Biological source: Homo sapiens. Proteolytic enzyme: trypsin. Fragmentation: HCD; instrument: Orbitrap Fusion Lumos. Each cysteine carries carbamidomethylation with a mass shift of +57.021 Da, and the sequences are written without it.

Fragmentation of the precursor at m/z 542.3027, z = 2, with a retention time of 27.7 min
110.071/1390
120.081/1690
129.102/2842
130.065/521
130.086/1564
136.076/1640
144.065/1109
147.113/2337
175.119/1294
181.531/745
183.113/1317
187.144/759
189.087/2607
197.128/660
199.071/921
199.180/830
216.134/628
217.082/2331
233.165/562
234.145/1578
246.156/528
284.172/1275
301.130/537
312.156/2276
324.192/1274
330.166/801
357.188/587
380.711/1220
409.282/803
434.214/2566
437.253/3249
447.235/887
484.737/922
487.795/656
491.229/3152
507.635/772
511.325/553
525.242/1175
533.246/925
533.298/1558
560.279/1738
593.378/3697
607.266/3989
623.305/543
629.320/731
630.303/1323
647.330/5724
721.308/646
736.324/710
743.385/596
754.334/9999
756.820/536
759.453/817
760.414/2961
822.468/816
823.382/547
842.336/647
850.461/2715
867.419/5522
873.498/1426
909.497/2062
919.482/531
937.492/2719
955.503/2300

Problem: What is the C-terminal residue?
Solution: Lysine [K].

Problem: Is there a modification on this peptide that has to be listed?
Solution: Yes, namely cyclisation to pyroglutamate on the N-terminus.

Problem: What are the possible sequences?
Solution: [-17.0265]-QVLIRPCSK
Confidence in the match: 99%

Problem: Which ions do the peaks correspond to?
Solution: 147.113 is y1 | 234.145 is y2 | 491.229 is y4 | 647.330 is y5 | 760.414 is y6 | 380.711 is y6++ | 873.498 is y7 | 437.253 is y7++ | 324.192 is b3 | 593.378 is b5 | 850.461 is b7 | 937.492 is b8 | 129.102 is y1-H2O | 130.086 is y1-NH3 | 216.134 is y2-H2O | 629.320 is y5-H2O | 630.303 is y5-NH3 | 743.385 is y6-NH3 | 919.482 is b8-H2O | 183.113 is a2 | 822.468 is a7 | 909.497 is a8 | 533.298 is prec-H2O++

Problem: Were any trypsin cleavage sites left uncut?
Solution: No, none.

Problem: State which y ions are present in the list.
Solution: y1, y2, y4, y5, y6 and y7.